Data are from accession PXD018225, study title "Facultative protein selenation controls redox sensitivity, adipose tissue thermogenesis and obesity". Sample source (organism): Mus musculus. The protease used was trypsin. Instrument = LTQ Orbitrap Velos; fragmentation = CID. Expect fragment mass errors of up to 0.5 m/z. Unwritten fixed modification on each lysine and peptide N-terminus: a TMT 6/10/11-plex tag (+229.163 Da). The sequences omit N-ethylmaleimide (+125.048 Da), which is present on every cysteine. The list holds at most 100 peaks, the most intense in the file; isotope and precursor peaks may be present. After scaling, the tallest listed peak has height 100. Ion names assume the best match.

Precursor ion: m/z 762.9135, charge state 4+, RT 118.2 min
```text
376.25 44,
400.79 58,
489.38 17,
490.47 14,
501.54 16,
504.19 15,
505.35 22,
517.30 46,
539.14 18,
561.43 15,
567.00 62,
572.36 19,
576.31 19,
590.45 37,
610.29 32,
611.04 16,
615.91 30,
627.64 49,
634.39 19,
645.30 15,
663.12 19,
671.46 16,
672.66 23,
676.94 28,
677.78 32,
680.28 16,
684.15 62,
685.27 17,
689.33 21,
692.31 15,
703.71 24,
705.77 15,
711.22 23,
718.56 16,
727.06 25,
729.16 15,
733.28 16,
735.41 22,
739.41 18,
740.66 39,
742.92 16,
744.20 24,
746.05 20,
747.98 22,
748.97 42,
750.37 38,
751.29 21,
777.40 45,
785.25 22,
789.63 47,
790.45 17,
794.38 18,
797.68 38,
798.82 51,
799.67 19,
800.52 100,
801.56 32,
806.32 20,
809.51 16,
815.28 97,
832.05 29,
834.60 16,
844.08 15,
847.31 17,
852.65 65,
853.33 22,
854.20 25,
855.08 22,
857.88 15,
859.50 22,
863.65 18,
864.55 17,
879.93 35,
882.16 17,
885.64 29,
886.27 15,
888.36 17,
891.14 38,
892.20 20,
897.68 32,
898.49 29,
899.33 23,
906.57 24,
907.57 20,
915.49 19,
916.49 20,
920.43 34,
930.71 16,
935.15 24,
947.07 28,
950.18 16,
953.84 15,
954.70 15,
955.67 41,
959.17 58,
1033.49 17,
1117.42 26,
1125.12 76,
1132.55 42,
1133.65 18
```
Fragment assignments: 376.25 y1; 400.79 y5 2+; 489.38 y2; 572.36 y3-H2O; 590.45 y3; 692.31 b4; 735.41 y11 2+; 800.52 y5; 801.56 y5 iso1; 857.88 y13 2+; 915.49 y14 2+; 920.43 b6; 959.17 y15 2+; 1033.49 b7; 1125.12 b18 2+; 1132.55 b8; 1133.65 b8 iso1
What it could be:
- VFSEVELVSN[Deamidated]NMQSPEEVPITLK | 50%
- VFSEVELVSNN[Deamidated]MQSPEEVPITLK | 40%
- VFSEVELVSNNMQ[Deamidated]SPEEVPITLK | 10%
The peaks do not settle the modification site.
Protein: Dipeptidase 1 (Dpep1, P31428)